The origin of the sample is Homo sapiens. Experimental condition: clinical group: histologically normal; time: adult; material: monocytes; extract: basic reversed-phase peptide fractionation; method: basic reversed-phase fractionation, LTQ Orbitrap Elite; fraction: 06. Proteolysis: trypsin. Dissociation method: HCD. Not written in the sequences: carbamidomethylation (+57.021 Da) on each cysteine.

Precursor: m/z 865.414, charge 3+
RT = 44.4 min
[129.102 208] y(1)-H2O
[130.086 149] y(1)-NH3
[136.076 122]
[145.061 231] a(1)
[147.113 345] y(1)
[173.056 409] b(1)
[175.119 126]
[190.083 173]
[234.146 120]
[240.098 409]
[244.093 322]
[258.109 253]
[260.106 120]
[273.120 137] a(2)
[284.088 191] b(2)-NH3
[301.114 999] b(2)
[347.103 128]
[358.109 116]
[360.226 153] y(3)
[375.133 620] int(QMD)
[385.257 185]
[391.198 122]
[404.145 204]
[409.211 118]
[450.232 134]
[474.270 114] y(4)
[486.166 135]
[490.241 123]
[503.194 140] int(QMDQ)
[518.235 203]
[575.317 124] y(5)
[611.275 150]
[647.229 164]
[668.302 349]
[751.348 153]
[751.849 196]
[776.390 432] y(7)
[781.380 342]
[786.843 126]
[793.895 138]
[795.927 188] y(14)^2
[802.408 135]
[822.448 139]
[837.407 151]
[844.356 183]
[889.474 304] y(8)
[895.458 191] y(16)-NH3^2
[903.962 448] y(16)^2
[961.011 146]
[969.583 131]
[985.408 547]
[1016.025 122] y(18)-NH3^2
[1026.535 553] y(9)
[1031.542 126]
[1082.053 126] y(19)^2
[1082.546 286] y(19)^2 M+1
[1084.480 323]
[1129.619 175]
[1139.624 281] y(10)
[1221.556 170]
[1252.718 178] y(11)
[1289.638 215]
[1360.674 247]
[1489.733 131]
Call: [Carbamyl]-EQMDQISESNHLIHLSNTNNVK [99%]
Molecular formula: C106H172N34O40S | Explained intensity: 48% | Backbone bonds with an ion: 14 of 21 | Source protein: Exocyst complex component 1 (EXOC1, Q9NV70) | Stretches of unproven order: D4-I6, S7-E8, S9-H11, S16-N17, N20-V21